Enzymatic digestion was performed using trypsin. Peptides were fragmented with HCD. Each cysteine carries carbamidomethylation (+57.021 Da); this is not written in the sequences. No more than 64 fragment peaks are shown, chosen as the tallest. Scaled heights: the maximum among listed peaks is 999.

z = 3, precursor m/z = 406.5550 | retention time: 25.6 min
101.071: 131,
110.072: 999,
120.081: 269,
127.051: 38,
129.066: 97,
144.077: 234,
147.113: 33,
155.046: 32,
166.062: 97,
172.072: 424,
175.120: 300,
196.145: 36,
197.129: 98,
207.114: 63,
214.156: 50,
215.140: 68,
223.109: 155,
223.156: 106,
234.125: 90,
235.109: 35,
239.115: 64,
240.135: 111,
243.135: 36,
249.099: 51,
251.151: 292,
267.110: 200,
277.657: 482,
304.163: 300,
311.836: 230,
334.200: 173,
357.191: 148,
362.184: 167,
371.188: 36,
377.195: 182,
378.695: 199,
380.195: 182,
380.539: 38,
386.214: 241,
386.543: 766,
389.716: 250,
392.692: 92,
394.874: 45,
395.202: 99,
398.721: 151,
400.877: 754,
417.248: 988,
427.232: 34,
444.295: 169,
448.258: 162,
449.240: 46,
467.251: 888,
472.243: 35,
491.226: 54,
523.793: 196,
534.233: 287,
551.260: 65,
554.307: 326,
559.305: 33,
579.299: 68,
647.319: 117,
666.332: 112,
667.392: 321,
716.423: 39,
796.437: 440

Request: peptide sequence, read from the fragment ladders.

Precursor m/z 406.5550, charge 3+, neutral mass 1216.643 Da.

Reading the y ions from the C-terminus, with water plus a proton (19.018) as the start:
y1 175.120: +156.102 = R
y2 304.163: +129.043 = E
y3 417.248: +113.085 = L/I
y4 554.307: +137.059 = H
y5 667.392: +113.085 = L/I
y6 796.437: +129.045 = E
From the last y ion to the intact peptide (MH+): 421.21 = an unresolved gap

b series | from N-terminus | start H+ (1.007):
b ion 172.072: +171.065 = a gap that could be G + N
b ion 551.260: +379.188 = an unresolved gap

The complement of y 796.437 lies 250.15 from b 172.072: a gap that could be H + L/I

Together the steps give [171.065 Da][250.15 Da]ELHLER, with each open stretch written as its mass. Leu and Ile weigh the same, so both are written L.

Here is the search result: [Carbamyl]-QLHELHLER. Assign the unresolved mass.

[Carbamyl]-Q weighs 171.064, for the gap of 171.065.
LH weighs 250.143, for the gap of 250.15.
Total: 1216.631 Da calculated, 1216.643 Da from the precursor.

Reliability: confident, 99%
Annotation:
- imm(H), 110.072
- y3, 417.248
- y7 2+, 467.251
- precursor-NH3 3+, 400.877
- y4 2+, 277.657
- y6, 796.437
- b1, 172.072
- y4, 554.307
- y5, 667.392
- y2, 304.163
- y1, 175.120
- internal LH, 251.151
- b4-NH3, 534.233
- y6-H2O 2+, 389.716
- a1, 144.077
- y7 3+, 311.836
- internal HE, 267.110
- y8 2+, 523.793
- internal LHE, 380.195
- y5 2+, 334.200
- internal LHE-H2O, 362.184
- y6 2+, 398.721
- imm(Q), 101.071
- b5-NH3, 647.319
- internal LH-CO, 223.156
- b6-NH3 2+, 392.692
- internal EL-CO, 215.140
- b4, 551.260
- internal HE-CO, 239.115
- internal HE-H2O, 249.099
- internal EL, 243.135